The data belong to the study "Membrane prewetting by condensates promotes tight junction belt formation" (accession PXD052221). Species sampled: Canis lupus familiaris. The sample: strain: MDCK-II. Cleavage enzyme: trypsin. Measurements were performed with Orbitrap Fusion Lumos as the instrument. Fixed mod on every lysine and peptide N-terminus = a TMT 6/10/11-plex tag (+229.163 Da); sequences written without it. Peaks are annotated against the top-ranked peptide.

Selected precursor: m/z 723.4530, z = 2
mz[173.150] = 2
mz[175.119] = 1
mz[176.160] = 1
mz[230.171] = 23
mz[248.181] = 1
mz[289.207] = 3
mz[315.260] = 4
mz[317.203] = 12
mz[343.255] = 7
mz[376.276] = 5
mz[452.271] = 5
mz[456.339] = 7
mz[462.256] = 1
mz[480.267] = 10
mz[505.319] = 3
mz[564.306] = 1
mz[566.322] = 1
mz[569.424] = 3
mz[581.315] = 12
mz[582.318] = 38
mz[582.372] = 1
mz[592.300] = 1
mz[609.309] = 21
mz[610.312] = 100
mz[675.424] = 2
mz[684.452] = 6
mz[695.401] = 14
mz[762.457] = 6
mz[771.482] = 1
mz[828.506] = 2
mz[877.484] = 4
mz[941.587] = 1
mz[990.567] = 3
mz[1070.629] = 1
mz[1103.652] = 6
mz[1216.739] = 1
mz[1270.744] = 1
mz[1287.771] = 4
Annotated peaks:
376.276  y1+
505.319  y2+
675.424  y4+
762.457  y5+
877.484  y6+
990.567  y7+
1103.652  y8+
343.255  b1+
456.339  b2+
569.424  b3+
684.452  b4+
771.482  b5+
828.506  b6+
941.587  b7+
1070.629  b8+
315.260  a1+
230.171  cleaved tag
ID: ILLDSGLEK (0.99)
Elemental formula: C60[13C]8H118N12[15N]2O19
Error: +0.5 ppm
Share of listed intensity explained: 27%
Neutral mass: 1444.891 Da
Residues the ladder does not order: none